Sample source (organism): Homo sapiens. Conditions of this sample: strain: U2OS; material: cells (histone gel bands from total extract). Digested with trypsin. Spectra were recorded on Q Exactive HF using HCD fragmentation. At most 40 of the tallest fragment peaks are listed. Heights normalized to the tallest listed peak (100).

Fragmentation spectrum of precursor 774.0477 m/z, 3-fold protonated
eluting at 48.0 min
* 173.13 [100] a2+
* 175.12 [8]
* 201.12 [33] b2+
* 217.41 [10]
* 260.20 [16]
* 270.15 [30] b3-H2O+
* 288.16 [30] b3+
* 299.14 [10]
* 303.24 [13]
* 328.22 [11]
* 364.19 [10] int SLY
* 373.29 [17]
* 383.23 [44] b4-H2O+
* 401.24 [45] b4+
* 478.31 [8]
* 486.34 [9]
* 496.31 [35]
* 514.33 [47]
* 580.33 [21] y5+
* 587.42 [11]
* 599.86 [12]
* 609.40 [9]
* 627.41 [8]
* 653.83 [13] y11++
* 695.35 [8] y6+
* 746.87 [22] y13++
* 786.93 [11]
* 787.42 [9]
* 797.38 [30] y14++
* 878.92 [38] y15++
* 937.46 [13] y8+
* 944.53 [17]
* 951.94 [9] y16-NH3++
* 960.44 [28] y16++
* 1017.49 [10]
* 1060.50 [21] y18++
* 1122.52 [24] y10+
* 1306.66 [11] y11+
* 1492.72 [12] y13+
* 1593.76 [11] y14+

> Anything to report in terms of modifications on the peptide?
Yes: propionylation on K10.

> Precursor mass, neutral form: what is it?
Neutral mass: 2319.121 Da; formula: (m/z − 1.00728) × 3.

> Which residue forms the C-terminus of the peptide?
Lysine, K.

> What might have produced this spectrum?
SISLYYTGEK[+56.0262]GQNQDYRGGK - 0.90

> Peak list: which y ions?
y5, y6, y8, y10, y11, y13, y14, y15, y16 and y18.

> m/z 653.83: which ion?
m/z 653.83 represents y11++, namely the last 11 residues (KGQNQDYRGGK), charge 2+.

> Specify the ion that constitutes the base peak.
The peak at m/z 173.13 belongs to a2+, i.e. the first 2 residues (SI), charge 1+, minus CO.

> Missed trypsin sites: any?
Uncut after R17; total 1.